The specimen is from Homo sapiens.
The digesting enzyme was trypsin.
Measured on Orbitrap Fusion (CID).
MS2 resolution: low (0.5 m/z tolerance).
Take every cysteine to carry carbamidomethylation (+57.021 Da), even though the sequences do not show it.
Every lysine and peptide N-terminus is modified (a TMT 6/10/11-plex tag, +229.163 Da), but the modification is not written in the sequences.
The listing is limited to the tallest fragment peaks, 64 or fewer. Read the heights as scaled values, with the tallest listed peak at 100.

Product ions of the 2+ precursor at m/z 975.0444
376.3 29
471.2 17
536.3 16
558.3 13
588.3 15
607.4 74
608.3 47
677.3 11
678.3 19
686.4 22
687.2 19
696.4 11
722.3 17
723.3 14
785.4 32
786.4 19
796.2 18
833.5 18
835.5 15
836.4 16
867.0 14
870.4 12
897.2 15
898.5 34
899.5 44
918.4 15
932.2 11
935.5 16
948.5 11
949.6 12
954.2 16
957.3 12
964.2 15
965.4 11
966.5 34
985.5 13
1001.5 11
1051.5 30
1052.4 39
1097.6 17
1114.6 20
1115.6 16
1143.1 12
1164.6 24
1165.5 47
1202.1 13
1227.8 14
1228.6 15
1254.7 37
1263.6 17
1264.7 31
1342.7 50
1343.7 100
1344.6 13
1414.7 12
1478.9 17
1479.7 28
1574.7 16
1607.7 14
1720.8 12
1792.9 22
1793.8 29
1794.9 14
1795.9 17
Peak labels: 376.3 is y1 +K; 536.3 is y2 +C; 607.4 is y3 +A; 722.3 is y4 +D; 835.5 is y5 +L; 1051.5 is y7 +SE; 1164.6 is y8 +I; 1263.6 is y9 +V; 696.4 is y10(2+) +Q; 1478.9 is y11 +S; 471.2 is b2 +LQ; 558.3 is b3 +S; 686.4 is b4 +Q; 785.4 is b5 +V; 898.5 is b6 +I; 985.5 is b7 +S; 1114.6 is b8 +E; 1227.8 is b9 +L; 1342.7 is b10 +D; 1097.6 is b8-NH3; 786.4 is b5+i; 1115.6 is b8+i
First choice: LQSQVISELDACK (near certain)
PTMs: only the fixed ones; Precursor error: +1.9 ppm; Matched intensity: 37%; Protein match: EMILIN-2 (EMILIN2, Q9BXX0); Position in protein: 677-689; Observed mass: 1948.074 Da; Order not fixed by the main ion series: L1-Q2